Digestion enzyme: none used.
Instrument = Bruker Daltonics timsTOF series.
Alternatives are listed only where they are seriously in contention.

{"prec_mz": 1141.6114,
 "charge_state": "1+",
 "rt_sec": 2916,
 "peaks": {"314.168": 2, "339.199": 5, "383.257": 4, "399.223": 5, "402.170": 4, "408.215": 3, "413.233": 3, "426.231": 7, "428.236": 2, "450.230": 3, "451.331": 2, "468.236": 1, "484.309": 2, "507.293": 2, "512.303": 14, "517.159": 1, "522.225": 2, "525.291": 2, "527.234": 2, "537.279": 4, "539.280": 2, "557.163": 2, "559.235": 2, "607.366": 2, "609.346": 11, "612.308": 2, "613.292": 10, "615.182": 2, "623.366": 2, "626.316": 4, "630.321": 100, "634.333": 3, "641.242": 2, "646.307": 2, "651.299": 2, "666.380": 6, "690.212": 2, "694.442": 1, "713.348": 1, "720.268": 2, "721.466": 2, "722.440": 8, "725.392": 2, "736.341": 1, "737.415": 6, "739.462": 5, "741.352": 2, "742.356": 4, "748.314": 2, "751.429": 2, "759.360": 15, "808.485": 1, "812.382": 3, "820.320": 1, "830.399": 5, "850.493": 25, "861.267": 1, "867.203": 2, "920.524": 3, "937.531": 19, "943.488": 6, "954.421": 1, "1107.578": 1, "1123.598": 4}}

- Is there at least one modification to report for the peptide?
  No, nothing to report.

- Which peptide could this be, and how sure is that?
  VVIAEPLQSW (confidence 99%)

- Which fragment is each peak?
  630.321 = y5; 759.360 = y6; 830.399 = y7; 943.488 = y8; 383.257 = b4; 512.303 = b5; 609.346 = b6; 722.440 = b7; 850.493 = b8; 937.531 = b9; 402.170 = y3-H2O; 612.308 = y5-H2O; 613.292 = y5-NH3; 741.352 = y6-H2O; 812.382 = y7-H2O; 484.309 = a5; 694.442 = a7; 1123.598 = prec-H2O; 314.168 = internal-IAE; 339.199 = internal-PLQ; 413.233 = internal-VIAE; 426.231 = internal-PLQS; 468.236 = internal-EPLQ